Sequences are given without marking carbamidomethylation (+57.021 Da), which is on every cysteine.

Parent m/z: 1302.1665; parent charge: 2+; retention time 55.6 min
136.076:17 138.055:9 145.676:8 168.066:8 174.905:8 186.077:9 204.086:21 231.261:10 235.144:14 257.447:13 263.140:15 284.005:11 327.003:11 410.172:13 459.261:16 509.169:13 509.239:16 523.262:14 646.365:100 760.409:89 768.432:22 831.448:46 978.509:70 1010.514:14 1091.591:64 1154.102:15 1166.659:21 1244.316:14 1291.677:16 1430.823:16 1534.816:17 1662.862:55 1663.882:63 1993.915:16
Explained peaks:
646.365 y5
760.409 y6 +N
831.448 y7 +A
978.509 y8 +F
1091.591 y9 +L
1534.816 y13
1662.862 y15 +GA
263.140 b2 +VY
509.239 b4-H2O
235.144 a2
136.076 imm. Y
Putative peptide: VYYTLSDVGAN(deam)QTVLFANPNFLR - possible, 55%; alternatively VYYTLSDVGANQ(deam)TVLFANPNFLR - unlikely, 30%
Protein match: Alpha-N-acetylneuraminide alpha-2,8-sialyltransferase (ST8SIA1, Q92185); Position in protein: 235-257; Organism: Homo sapiens; Measured neutral mass: 2602.318 Da

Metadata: The sample was obtained from Homo sapiens. Digestion: trypsin. Fragmentation by HCD.